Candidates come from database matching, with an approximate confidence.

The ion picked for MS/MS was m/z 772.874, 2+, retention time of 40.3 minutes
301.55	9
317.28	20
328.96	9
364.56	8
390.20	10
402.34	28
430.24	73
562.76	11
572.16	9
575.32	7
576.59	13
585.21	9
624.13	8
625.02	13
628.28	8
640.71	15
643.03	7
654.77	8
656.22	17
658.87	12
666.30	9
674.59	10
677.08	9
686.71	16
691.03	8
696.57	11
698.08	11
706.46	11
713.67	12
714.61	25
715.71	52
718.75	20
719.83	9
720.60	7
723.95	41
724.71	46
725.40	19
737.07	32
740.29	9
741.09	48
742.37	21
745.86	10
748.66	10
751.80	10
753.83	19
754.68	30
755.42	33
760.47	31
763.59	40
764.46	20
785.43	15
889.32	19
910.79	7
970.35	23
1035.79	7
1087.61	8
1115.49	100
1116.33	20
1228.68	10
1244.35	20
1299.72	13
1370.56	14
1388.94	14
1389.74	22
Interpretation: (tmt)-AEPEEGQEEAAR
ID confidence: near certain, 99%
Monoisotopic mass: 1543.7317 Da | Share of listed intensity explained: 39% | Bonds covered: 8 of 11 | Source protein: Tubulin gamma chain (PAPYR_7514, A0ABQ8UFI4) | Residues: 724-735 | Precursor neutral mass: 1543.733 Da | Order taken from the database: P3-E4, G6-Q7
Interpreted peaks: y3 at 317.28, a2 at 402.34, b2 at 430.24, y5 at 575.32, a4 at 628.28, b4 at 656.22, y7-H2O at 742.37, y7 at 760.47, prec-H2O++ at 763.59, b5 at 785.43, y8 at 889.32, b7 at 970.35, y10 at 1115.49, y10 13C at 1116.33, b9 at 1228.68, y11 at 1244.35, b10 at 1299.72, b11 at 1370.56

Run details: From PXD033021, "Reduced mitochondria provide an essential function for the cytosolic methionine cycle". Organism(s): Paratrimastix pyriformis. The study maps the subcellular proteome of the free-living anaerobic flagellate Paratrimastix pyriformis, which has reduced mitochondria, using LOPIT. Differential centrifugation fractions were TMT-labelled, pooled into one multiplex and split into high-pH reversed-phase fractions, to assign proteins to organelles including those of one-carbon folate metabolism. Experimental condition: material: cells; tmt channels: differential centrifugation subcellular fractions (LOPIT). Protein digestion was performed with trypsin. Acquisition details: instrument Orbitrap Fusion, fragmentation CID. Fragment m/z values are accurate only to about 0.5.